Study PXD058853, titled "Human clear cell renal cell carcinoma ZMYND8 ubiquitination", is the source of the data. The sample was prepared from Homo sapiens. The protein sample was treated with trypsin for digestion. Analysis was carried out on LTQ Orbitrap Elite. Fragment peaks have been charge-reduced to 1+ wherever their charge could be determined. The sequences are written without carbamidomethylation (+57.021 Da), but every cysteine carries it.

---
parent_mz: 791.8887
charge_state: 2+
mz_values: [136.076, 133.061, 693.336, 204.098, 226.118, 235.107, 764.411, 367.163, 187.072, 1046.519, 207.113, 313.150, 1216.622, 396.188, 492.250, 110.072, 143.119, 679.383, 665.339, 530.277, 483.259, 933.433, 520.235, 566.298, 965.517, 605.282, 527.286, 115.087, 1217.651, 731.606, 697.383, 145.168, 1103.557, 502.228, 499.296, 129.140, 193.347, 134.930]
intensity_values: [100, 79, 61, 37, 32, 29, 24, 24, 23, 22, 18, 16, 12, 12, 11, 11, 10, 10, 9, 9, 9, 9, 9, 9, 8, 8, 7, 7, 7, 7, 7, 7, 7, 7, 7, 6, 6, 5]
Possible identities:
- GLPQSTISFDGIYAN [confident, 99%]
Modified residues: none | Calculated monoisotopic mass: 1581.7675 Da | Explained intensity: 67% | Bond coverage: 6 of 14 | Organism: Homo sapiens | Residues whose order the peaks leave open: G1-S5, T6-I7, S8-D10, G11-I12
Matched peaks: 133.061 is y1+; 204.098 is y2+; 367.163 is y3+; 483.259 is b5+; 697.383 is b7+; 1046.519 is b10+; 1216.622 is b12+; 187.072 is y2-NH3+; 520.235 is y5-NH3+; 566.298 is b6-H2O+; 679.383 is b7-H2O+; 143.119 is a2+; 207.113 is internal-SF-CO; 226.118 is internal-PQ; 235.107 is internal-SF; 313.150 is internal-PQS; 527.286 is internal-PQSTI; 136.076 is imm. Y